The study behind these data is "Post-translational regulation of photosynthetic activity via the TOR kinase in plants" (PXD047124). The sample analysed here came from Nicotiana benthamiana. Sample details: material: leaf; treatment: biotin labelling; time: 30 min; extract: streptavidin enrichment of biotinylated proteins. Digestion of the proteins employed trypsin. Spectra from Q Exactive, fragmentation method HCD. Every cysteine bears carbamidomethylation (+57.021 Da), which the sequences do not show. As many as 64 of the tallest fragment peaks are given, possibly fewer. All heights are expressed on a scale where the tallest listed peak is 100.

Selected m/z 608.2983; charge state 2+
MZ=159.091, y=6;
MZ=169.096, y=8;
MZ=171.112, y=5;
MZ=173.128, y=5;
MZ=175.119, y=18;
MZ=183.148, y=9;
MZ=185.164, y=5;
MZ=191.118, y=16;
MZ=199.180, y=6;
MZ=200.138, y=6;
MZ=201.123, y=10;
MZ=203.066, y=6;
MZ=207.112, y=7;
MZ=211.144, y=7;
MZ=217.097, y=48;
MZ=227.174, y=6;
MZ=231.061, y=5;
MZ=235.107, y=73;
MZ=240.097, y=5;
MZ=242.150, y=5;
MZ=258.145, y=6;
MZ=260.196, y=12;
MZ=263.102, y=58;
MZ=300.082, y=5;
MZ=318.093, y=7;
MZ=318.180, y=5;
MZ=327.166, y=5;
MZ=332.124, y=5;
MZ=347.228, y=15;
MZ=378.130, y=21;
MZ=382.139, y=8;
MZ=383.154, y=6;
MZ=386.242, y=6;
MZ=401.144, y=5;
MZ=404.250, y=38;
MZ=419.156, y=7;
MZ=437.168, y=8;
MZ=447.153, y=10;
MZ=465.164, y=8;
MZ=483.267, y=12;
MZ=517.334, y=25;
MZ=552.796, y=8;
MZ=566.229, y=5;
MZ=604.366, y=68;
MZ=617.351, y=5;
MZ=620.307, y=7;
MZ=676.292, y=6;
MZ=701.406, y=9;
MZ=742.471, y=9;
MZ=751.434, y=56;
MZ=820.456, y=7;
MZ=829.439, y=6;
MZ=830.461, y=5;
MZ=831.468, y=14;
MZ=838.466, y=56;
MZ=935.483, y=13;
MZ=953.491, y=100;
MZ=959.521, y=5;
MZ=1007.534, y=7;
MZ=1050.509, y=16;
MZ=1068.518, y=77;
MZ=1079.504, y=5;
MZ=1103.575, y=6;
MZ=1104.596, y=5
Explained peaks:
260.196  y2
347.228  y3
404.250  y4
517.334  y5
604.366  y6
751.434  y7
838.466  y8
953.491  y9
1068.518  y10
263.102  b2
378.130  b3
465.164  b4
386.242  y4-18
820.456  y8-18
935.483  y9-18
1050.509  y10-18
447.153  b4-18
235.107  a2
437.168  a4
171.112  internal LG
173.128  internal SL-28
201.123  internal SL
203.066  internal DS
231.061  internal DD
258.145  internal SLG
300.082  internal DDS-18
318.093  internal DDS
What it could be:
- FDDSFSLGSIK - secure
Modified residues: none | Share of listed intensity explained: 70% | Cleavages seen: 9 of 10 | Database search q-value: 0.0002